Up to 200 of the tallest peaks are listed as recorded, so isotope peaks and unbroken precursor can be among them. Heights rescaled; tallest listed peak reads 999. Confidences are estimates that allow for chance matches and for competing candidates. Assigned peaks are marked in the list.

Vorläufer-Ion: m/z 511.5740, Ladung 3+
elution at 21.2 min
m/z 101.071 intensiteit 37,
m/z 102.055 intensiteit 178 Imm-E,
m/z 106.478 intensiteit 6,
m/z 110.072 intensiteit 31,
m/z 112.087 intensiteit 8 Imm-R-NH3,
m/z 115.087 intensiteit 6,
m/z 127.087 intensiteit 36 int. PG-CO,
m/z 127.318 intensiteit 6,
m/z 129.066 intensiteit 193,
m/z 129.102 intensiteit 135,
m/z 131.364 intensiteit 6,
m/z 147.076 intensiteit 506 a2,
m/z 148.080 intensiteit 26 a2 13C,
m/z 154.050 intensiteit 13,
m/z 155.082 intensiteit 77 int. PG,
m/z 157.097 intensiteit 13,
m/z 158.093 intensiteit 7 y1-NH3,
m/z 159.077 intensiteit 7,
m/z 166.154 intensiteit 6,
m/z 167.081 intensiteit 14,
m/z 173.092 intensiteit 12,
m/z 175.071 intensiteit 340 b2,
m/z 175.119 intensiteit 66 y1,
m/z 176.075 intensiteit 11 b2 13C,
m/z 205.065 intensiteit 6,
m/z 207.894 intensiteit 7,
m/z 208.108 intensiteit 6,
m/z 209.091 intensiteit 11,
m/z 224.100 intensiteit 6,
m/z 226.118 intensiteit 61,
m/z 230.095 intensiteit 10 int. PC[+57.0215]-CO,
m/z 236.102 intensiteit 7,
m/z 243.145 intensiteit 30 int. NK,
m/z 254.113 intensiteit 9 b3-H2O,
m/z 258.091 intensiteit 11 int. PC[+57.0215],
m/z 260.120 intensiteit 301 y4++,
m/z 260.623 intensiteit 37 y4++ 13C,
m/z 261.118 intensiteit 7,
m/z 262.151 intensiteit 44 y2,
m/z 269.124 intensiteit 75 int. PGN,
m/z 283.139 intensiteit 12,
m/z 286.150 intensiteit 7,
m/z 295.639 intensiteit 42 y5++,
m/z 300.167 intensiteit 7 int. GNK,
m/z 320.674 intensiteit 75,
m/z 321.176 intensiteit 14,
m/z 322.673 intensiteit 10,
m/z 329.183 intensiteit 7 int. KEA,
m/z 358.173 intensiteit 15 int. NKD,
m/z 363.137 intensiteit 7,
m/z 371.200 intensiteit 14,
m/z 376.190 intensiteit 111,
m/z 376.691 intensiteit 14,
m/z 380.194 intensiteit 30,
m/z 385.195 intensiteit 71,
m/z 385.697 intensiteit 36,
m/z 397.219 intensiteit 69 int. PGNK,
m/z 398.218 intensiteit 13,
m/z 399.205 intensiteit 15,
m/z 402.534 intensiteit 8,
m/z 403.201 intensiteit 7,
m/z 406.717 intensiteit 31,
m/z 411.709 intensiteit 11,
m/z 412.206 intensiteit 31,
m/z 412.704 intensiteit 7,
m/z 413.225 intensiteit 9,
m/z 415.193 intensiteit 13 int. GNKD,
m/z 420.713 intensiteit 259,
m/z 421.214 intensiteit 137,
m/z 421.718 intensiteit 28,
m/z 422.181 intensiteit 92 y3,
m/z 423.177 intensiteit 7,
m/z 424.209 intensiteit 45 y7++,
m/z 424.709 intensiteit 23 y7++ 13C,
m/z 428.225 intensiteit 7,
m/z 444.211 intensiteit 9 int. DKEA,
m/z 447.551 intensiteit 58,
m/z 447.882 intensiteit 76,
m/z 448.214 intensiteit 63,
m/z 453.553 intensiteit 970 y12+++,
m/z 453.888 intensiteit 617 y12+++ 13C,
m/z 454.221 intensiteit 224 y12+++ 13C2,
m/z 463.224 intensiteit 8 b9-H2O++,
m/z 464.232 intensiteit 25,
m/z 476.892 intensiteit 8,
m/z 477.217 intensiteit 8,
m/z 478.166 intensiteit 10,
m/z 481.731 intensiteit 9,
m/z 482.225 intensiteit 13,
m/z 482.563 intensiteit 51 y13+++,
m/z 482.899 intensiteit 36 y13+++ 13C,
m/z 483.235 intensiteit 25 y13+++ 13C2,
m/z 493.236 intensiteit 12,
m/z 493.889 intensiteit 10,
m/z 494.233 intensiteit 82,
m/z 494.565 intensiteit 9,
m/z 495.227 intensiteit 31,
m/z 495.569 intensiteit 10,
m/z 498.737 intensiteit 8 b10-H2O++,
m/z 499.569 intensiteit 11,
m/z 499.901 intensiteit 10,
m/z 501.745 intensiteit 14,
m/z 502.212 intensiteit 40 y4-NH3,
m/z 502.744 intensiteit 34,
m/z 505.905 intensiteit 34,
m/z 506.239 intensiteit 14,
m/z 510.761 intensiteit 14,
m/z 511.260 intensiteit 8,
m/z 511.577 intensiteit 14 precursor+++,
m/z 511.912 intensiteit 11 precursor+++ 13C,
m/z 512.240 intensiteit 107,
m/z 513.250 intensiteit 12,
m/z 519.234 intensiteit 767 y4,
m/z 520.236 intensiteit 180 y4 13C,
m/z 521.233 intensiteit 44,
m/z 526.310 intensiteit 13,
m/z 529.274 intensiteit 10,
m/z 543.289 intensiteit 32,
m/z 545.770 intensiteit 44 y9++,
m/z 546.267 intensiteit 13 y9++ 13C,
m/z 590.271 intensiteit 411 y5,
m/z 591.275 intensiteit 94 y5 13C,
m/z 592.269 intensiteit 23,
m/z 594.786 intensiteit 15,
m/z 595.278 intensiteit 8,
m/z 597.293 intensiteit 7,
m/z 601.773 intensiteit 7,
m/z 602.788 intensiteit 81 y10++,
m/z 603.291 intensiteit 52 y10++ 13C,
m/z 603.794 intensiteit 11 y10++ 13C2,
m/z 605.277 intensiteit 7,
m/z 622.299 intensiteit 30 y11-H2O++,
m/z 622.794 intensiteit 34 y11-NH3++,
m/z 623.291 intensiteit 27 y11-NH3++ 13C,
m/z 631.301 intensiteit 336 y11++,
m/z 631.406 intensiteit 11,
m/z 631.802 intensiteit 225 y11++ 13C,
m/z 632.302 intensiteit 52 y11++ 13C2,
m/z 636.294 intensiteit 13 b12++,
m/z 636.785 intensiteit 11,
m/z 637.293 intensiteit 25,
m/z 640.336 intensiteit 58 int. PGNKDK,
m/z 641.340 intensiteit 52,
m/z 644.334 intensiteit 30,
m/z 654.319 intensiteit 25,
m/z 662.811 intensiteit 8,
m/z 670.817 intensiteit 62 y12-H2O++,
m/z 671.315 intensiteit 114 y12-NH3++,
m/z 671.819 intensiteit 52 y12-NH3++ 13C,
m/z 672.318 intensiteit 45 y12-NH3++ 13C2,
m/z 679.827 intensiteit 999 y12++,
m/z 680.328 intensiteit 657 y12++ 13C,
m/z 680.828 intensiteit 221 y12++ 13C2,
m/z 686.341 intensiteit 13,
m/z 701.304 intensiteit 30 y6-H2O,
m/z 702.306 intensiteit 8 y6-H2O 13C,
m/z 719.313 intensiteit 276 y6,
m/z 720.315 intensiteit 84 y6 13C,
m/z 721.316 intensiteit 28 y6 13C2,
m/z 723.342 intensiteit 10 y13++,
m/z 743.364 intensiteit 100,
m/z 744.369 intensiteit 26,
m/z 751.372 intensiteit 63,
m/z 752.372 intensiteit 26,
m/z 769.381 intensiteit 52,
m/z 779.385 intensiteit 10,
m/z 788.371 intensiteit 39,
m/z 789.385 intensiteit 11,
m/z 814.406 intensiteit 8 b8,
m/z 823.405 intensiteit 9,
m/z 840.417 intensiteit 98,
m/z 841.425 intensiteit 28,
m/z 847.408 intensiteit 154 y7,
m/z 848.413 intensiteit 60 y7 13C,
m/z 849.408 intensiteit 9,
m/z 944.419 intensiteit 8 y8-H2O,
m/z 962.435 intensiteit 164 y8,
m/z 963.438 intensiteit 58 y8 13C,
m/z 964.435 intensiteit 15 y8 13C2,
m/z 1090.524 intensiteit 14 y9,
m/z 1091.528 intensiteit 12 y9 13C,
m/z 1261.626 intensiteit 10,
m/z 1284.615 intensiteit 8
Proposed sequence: SSPGNKDKEAPC[+57.0215]SR
Probability correct: 0.99
PTMs: carbamidomethylation on C12
Molecular formula: C60H101N21O24S
Error: -3.1 ppm
Cleavages seen: 13 of 13
Stretches of unproven order: none

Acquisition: The biological source of the sample is Homo sapiens. Conditions of this sample: material: cell line; strain: PEO1. Enzyme used for proteolysis: trypsin. Fragmentation was done with HCD.